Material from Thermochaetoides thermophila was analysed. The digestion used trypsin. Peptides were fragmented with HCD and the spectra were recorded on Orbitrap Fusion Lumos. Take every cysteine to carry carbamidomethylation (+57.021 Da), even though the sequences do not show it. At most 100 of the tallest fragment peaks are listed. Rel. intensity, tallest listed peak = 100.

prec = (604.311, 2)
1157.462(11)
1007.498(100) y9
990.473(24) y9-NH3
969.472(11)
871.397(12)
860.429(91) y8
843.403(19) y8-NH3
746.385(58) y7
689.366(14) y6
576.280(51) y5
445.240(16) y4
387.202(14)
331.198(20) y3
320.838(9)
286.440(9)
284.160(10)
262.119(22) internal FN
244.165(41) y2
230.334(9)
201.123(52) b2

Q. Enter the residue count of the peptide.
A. Peptide length = 11 residues.

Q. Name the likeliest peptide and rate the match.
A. SLFNGLMNSPK 99%